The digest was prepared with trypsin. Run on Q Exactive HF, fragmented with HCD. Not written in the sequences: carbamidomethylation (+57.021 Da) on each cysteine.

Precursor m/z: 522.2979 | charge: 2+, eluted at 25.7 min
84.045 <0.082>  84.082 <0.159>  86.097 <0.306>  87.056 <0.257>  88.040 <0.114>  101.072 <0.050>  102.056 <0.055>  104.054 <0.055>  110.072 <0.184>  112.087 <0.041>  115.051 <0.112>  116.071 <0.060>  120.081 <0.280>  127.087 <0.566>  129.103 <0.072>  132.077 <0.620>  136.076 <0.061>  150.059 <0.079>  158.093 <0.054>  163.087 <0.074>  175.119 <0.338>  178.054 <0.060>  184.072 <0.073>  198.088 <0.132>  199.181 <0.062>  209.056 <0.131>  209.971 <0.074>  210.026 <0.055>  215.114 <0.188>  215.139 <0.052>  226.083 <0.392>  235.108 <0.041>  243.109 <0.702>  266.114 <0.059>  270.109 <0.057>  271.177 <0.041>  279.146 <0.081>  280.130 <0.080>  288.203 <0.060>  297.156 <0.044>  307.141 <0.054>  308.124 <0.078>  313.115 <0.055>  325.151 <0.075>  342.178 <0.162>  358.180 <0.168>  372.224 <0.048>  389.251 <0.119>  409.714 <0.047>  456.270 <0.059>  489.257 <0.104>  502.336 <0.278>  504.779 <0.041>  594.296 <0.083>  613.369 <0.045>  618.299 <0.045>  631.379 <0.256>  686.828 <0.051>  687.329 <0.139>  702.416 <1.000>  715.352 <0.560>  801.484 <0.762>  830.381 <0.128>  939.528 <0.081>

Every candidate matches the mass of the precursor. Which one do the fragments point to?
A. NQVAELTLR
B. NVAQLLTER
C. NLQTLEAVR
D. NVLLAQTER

A, which is NQVAELTLR. Matched fragment ions of the b and y series: 9 for A, 2 for B, 1 for C and 1 for D.

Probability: 0.99
Ion assignments:
ion	m/z
imm(E-18)	84.05
imm(L/I)	86.10
a1	87.06
imm(Q)	101.07
imm(E)	102.06
imm(R-17)	112.09
y1-17	158.09
y1	175.12
a2	215.11
int(LT)	215.14
b2-17	226.08
b2	243.11
y2-17	271.18
y2	288.20
b3-17	325.15
b3	342.18
y3-17	372.22
y3	389.25
y8-18^2	456.27
y4	502.34
y5-18	613.37
y5	631.38
y6	702.42
y7	801.48